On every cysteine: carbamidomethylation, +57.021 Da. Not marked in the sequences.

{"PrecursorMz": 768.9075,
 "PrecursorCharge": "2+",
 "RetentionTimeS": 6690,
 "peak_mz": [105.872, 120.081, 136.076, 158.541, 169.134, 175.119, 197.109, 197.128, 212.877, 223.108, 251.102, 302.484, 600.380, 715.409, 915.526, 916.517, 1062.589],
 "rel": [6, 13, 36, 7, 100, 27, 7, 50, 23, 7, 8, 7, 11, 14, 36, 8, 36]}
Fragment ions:
m/z 175.119: y1
m/z 600.380: y6
m/z 715.409: y7
m/z 915.526: y9
m/z 1062.589: y10
m/z 251.102: a2
m/z 169.134: int(PV-CO)
m/z 197.128: int(PV)
m/z 120.081: imm(F)
m/z 136.076: imm(Y)
First choice: YDPVFSLDIAAIGR
How sure: 0.90
Mods: none; Chemical formula: C71H109N17O21; Monoisotopic mass: 1535.7984 Da; Cleavages seen: 5 of 13; Residues the ladder does not order: Y1-V4, S6-L7, I9-G13

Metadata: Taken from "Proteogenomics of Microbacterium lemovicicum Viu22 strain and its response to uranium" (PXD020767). The biological material was derived from Microbacterium sp. LEw-1055. Sample details: strain: Viu22. The proteins underwent trypsin digestion. Acquisition was done on Q Exactive HF.